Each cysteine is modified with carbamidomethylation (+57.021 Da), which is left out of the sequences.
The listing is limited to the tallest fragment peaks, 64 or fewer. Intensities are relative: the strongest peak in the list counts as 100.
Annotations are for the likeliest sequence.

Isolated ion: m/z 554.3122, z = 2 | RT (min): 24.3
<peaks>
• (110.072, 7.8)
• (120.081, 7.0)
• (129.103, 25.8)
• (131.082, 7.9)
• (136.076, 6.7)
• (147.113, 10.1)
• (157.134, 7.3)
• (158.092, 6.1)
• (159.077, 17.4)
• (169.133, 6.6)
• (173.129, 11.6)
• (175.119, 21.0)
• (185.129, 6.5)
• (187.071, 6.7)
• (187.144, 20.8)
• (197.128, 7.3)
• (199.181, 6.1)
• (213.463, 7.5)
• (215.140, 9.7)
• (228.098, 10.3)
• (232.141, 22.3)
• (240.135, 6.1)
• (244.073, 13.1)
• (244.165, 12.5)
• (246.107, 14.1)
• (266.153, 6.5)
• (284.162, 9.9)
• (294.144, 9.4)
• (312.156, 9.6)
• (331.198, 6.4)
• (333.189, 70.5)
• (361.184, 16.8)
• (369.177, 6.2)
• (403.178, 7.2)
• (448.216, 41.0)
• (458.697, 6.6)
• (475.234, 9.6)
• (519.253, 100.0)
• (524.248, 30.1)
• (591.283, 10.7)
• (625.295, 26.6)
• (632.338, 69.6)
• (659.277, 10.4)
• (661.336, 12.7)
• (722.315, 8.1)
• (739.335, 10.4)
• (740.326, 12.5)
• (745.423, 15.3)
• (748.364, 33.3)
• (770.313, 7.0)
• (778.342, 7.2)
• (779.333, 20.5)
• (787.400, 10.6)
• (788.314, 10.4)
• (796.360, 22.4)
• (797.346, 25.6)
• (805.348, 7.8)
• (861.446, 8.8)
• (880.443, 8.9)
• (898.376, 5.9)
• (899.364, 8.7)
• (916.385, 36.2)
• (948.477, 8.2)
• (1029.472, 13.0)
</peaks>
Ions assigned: y1 = 175.12; y7 = 880.44; Y immonium = 136.08; y1-17 = 158.09
First choice: KVQVSDYIR (0.65); something unlisted (0.35)

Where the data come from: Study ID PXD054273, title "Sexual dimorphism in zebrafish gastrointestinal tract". Organism(s): Danio rerio. Recorded for this sample: material: gastrointestinal tract. The sample was digested using trypsin. Peptides were fragmented with HCD and the spectra were recorded on Q Exactive HF.